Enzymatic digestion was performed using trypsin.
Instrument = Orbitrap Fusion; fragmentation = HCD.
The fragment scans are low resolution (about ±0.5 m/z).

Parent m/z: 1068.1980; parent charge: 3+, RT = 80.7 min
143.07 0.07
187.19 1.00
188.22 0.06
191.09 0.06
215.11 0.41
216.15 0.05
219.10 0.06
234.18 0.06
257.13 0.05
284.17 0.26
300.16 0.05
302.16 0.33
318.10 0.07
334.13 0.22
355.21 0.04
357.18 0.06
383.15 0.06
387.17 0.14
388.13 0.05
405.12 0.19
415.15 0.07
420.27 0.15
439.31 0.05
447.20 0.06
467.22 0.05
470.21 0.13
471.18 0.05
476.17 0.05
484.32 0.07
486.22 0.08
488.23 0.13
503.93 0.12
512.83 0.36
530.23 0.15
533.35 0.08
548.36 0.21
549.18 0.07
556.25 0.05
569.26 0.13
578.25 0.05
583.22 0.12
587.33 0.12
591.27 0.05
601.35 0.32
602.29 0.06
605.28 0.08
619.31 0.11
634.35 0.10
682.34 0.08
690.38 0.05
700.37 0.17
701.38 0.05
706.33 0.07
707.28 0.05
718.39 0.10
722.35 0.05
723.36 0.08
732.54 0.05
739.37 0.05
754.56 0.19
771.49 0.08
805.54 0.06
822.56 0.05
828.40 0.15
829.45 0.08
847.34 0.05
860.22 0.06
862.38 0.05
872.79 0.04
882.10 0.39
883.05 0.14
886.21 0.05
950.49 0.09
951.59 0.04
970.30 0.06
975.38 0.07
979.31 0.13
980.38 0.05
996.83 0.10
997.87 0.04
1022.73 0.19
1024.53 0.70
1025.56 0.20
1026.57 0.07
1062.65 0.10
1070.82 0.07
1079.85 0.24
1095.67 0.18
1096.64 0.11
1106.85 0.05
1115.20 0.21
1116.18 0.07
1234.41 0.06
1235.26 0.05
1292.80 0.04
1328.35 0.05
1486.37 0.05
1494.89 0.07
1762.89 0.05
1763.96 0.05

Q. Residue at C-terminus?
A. It is lysine (K).

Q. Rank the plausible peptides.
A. TLSMDAVQQANSGHPGTPMALAPVGHTIWSK
Reliability: confident, 99%
Other contenders: none

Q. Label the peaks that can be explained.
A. 187.19 -> a2 | 1024.53 -> y9 | 215.11 -> b2 | 882.10 -> y17(2+) | 512.83 -> y9(2+) | 302.16 -> b3 | 601.35 -> b6-18 | 284.17 -> b3-18 | 1079.85 -> y21(2+) | 1115.20 -> y22(2+) | 548.36 -> y10(2+) or b5 | 1025.56 -> y9 13C | 754.56 -> y14(2+) | 1022.73 -> y20(2+) | 405.12 -> a4 | 1095.67 -> y10 | 700.37 -> b7-18 | 828.40 -> y7 | 530.23 -> b5-18 | 420.27 -> y3 | 979.31 -> y19(2+) | 619.31 -> b6 | 1096.64 -> y10 13C | 996.83 -> y29(3+) | 718.39 -> b7 | 634.35 -> y5 | 950.49 -> y18(2+) | 682.34 -> y20(3+) | 829.45 -> y7 13C | 533.35 -> y4 | 771.49 -> y6 | 415.15 -> b4-18 | 1494.89 -> y29(2+) | 234.18 -> y2 | 602.29 -> b6-18 13C | 1328.35 -> y26(2+) | 690.38 -> a7 | 701.38 -> b7-18 13C | 1763.96 -> y17 13C | 591.27 -> a6 | 1762.89 -> y17 | 1292.80 -> y25(2+)

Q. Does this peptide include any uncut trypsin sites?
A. Count: 0.

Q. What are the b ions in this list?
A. b2, b3, b6 and b7.